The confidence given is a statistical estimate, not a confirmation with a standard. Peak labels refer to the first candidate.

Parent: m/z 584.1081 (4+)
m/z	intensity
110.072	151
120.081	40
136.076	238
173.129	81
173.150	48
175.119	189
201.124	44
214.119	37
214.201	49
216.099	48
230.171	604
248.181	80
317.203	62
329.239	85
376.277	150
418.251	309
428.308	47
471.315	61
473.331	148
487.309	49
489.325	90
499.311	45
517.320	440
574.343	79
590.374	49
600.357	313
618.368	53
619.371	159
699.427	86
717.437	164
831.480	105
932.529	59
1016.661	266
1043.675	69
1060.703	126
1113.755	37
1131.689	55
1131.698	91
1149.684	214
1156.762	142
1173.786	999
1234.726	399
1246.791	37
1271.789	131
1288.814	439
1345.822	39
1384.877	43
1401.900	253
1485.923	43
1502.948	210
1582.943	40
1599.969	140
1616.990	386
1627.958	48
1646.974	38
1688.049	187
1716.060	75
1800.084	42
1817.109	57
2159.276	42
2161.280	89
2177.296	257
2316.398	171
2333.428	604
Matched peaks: 173.129 -> internal-TV-CO, 175.119 -> y1, 201.124 -> internal-TV, 214.119 -> internal-VN, 216.099 -> internal-NT, 230.171 -> intact tag, 317.203 -> b1, 418.251 -> b2, 489.325 -> a3, 499.311 -> b3-H2O, 517.320 -> b3, 590.374 -> a4, 600.357 -> b4-H2O, 618.368 -> b4, 699.427 -> b5-H2O, 717.437 -> b5, 831.480 -> b6, 932.529 -> b7, 1043.675 -> y5-NH3, 1060.703 -> y5, 1156.762 -> y6-NH3, 1173.786 -> y6, 1271.789 -> y7-NH3, 1288.814 -> y7, 1384.877 -> y8-NH3, 1401.900 -> y8, 1485.923 -> y9-NH3, 1502.948 -> y9, 1599.969 -> y10-NH3, 1616.990 -> y10, 1716.060 -> y11, 1800.084 -> y12-NH3, 1817.109 -> y12, 2333.428 -> prec
Likeliest peptide: [TMT6plex]-STVTVNTIDLGNK[TMT6plex]K[TMT6plex]R (99%)
PTMs: a TMT 6/10/11-plex tag on the N-terminus, a TMT 6/10/11-plex tag on K13 and a TMT 6/10/11-plex tag on K14 | Formula: C93[13C]12H184N25[15N]3O30 | Monoisotopic mass: 2332.4047 Da | Mass error: -0.6 ppm | Intensity explained: 66% | Cleavages seen: 11 of 14 | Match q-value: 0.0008 | From protein: Inositol 1,4,5-trisphosphate-gated calcium channel ITPR2 (ITPR2, Q14571) | Position in protein: 1823-1837 | Taxon: Homo sapiens

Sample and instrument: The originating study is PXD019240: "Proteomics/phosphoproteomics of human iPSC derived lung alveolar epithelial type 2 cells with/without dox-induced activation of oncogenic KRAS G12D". The sample derives from Homo sapiens. Sample conditions: strain: iPSC line with NKX2-1 GFP and SFTPC tdTomato reporters; material: iPSC-derived alveolar epithelial type 2 cells; genotype: doxycycline-inducible KRAS G12D in AAVS1; extract: whole proteome; tmt mix: doxycycline vs vehicle. The sample was digested using trypsin. The instrument used was Q Exactive HF-X. Fragments with a clear isotope pattern were recalculated as singly charged ions.